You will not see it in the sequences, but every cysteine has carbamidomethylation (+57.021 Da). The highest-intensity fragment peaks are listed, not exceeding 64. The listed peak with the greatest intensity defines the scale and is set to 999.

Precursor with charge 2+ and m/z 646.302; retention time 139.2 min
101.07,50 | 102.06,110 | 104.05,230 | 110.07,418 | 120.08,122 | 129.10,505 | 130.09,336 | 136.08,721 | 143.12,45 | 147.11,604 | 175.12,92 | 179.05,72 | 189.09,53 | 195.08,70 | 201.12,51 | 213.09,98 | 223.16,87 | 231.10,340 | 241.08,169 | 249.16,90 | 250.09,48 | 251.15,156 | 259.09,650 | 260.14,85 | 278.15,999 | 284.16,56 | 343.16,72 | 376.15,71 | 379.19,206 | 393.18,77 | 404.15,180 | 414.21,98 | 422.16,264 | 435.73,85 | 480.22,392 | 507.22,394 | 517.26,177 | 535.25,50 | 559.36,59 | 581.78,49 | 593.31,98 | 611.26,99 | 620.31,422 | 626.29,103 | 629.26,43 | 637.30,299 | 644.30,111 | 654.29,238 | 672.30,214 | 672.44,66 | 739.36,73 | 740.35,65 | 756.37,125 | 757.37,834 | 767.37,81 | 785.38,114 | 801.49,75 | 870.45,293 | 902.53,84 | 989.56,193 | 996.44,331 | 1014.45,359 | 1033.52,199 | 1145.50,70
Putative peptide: EEYLHINDMK
Chance of being right: 0.70
Alternatives: EEYLHLNDMK, 0.30
Fragment ions (best match): [(102.06, "a1"), (104.05, "imm M"), (110.07, "imm H"), (129.10, "y1-H2O"), (130.09, "y1-NH3"), (136.08, "imm Y"), (147.11, "y1"), (223.16, "int. LH-CO"), (231.10, "a2"), (241.08, "b2-H2O"), (251.15, "int. LH"), (259.09, "b2"), (260.14, "y2-H2O"), (278.15, "y2"), (343.16, "int. IND"), (376.15, "y3-NH3"), (379.19, "y6^2+"), (393.18, "y3"), (404.15, "b3-H2O"), (414.21, "int. YLH"), (422.16, "b3"), (435.73, "y7^2+"), (480.22, "int. HIND"), (507.22, "y4"), (517.26, "y8^2+"), (535.25, "b4"), (581.78, "y9^2+"), (620.31, "y5"), (637.30, "p-H2O^2+"), (644.30, "a5"), (654.29, "b5-H2O"), (672.30, "b5"), (739.36, "y6-H2O"), (757.37, "y6"), (767.37, "b6-H2O"), (785.38, "b6"), (870.45, "y7"), (996.44, "b8-H2O"), (1014.45, "b8"), (1033.52, "y8"), (1145.50, "b9")]

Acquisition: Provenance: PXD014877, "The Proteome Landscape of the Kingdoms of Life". Protease: trypsin. The peptide ions were fragmented by HCD; the mass spectrometer was Q Exactive.